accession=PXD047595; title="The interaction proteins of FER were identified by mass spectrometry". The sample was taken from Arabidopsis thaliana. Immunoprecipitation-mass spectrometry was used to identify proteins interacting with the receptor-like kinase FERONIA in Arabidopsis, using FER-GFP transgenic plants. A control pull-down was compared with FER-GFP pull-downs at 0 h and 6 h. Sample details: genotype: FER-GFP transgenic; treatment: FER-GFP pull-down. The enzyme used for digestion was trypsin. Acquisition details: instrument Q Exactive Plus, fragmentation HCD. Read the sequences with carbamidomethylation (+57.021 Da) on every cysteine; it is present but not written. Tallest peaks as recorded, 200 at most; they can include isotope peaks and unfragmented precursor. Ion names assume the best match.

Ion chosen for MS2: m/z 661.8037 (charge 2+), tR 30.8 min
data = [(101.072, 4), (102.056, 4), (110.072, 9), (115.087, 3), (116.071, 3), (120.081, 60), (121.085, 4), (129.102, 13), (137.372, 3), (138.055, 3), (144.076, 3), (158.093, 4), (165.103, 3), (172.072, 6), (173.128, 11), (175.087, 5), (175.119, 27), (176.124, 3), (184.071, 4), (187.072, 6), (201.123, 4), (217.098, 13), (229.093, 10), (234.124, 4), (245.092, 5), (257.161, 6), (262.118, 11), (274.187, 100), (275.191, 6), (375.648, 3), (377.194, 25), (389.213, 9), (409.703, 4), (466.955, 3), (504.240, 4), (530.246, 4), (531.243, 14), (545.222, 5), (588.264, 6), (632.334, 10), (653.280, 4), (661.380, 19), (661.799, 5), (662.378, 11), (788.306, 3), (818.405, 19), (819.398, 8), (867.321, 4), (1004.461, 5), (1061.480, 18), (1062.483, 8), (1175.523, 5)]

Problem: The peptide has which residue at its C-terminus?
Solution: Residue: arginine (R).

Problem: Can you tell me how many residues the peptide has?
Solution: 12 residues long.

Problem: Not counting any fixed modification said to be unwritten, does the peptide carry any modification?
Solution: No modification to report.

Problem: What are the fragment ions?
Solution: 102.056 = imm. E, 120.081 = imm. F, 121.085 = imm. F iso1, 144.076 = int. NG-28, 158.093 = y1-17, 172.072 = int. NG, 175.119 = y1, 176.124 = y1 iso1, 187.072 = int. GE, 229.093 = int. NGG, 234.124 = a2, 245.092 = b2-17, 257.161 = y2-17, 262.118 = b2, 274.187 = y2, 275.191 = y2 iso1, 389.213 = y3, 409.703 = y7(2+), 504.240 = y4, 531.243 = y10(2+), 588.264 = y11(2+), 632.334 = y5, 653.280 = p-17(2+), 661.799 = p(2+), 818.405 = y7, 1004.461 = y9, 1061.480 = y10, 1062.483 = y10 iso1, 1175.523 = y11

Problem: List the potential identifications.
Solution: FNGGEGEKDDVR
How sure: very high